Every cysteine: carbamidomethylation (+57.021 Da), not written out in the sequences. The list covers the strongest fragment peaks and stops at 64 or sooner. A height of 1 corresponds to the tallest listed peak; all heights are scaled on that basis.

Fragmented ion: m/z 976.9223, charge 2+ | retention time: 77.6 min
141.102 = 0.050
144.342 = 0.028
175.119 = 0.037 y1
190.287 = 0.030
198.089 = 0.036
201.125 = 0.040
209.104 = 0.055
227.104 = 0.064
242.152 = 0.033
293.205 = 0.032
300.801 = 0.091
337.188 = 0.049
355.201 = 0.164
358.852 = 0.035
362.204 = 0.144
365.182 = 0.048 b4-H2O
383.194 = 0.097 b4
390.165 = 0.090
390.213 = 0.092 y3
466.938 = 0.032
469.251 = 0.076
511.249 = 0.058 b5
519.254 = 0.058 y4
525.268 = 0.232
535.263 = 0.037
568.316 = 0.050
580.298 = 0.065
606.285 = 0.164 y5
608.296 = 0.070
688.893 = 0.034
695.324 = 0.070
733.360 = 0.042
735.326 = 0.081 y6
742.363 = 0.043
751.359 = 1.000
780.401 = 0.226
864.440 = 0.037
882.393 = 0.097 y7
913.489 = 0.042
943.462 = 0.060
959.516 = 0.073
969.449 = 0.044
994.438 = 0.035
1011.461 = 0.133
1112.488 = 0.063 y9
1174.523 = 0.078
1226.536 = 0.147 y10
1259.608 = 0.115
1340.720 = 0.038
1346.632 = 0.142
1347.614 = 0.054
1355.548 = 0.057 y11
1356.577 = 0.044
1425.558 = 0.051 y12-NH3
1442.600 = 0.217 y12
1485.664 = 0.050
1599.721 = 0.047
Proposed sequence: (-17.03)-QASLQSENTEFESESQR
Estimated probability: 0.90
Mods: cyclisation to pyroglutamate on the N-terminus; Protein's organism: Rattus norvegicus; Stretches of unproven order: Q1-L4, T9-E10, S15-Q16

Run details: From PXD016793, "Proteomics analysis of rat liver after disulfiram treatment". Organism(s): Rattus norvegicus. Digest: trypsin. Instrument = Q Exactive; fragmentation = HCD.